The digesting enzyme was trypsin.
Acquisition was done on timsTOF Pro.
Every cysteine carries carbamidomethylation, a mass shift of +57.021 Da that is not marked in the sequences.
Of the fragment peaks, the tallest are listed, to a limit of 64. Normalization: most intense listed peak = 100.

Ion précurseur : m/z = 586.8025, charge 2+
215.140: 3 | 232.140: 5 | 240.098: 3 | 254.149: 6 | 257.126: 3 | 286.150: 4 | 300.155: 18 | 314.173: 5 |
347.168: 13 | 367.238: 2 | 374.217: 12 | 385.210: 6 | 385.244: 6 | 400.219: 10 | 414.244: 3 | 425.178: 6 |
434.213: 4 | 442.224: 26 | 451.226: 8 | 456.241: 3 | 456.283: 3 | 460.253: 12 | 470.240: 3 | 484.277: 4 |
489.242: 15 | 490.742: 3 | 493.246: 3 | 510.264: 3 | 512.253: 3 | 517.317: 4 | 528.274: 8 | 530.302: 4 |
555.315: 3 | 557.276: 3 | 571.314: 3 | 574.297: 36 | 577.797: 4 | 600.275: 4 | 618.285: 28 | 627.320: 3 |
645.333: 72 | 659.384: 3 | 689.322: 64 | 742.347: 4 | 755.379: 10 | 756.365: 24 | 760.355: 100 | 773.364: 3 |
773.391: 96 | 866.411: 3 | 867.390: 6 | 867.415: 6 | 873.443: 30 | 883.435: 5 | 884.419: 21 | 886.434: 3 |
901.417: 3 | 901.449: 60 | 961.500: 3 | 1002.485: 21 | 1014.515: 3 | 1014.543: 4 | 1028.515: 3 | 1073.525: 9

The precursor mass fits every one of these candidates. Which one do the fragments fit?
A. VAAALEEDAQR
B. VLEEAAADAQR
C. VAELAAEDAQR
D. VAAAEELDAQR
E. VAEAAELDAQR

C = VAELAAEDAQR. Totals of matched b and y ions: 6 for A, 3 for B, 11 for C, 5 for D and 7 for E.

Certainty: near certain, 99%
Annotation:
  286.15 y2-NH3
  300.16 b3
  314.17 internal AEL
  374.22 y3
  385.21 internal AELA
  456.28 a5
  484.28 b5
  489.24 y4
  555.32 b6
  577.80 p-H2O++
  600.28 y5-H2O
  618.29 y5
  689.32 y6
  742.35 y7-H2O
  760.36 y7
  873.44 y8
  1002.49 y9
  1073.53 y10